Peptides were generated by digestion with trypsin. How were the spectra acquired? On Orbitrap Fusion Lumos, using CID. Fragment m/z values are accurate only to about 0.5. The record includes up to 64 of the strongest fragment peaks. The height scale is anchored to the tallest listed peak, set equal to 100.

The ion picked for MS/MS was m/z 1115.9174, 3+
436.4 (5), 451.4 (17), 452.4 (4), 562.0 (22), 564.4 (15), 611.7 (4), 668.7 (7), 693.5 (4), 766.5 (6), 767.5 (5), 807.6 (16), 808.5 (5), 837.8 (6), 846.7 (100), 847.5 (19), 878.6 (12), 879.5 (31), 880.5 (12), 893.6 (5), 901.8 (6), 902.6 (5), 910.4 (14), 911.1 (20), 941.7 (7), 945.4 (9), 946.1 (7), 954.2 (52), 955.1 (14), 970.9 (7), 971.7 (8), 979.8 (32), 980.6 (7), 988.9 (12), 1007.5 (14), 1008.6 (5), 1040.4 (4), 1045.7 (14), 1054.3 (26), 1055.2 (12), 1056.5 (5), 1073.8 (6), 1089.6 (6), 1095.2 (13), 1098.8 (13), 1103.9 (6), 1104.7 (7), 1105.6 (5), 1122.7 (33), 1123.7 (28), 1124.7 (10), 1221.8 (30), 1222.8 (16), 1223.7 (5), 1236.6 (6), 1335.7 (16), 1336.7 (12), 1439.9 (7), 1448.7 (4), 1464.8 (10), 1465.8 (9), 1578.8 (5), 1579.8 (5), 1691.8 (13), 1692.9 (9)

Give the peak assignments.
436.4 is b1 | 451.4 is y1 | 452.4 is y1 iso1 | 562.0 is y7++ or b7++ | 564.4 is y2 | 693.5 is y3 | 766.5 is b4 | 807.6 is y4 | 808.5 is y4 iso1 | 846.7 is b12++ | 878.6 is y5 | 879.5 is b5 | 880.5 is b5 iso1 | 910.4 is b13++ | 941.7 is y14++ | 954.2 is b14++ | 1007.5 is b6 | 1054.3 is b16-H2O++ | 1122.7 is y7 | 1123.7 is y7 iso1 | 1221.8 is y8 | 1222.8 is y8 iso1 | 1236.6 is b8 | 1335.7 is b9 | 1336.7 is b9 iso1 | 1439.9 is y10 | 1464.8 is b10 | 1465.8 is b10 iso1 | 1578.8 is b11 | 1579.8 is b11 iso1 | 1691.8 is b12 | 1692.9 is b12 iso1

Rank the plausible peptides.
1) [+304.2071]-MQTTIQDNVENLQSSMVPFANELK[+304.2071] 99%

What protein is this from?
Apolipoprotein A-IV (Apoa4, P02651), residues 164 to 187.

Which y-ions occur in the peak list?
y1, y2, y3, y4, y5, y7, y8, y10 and y14.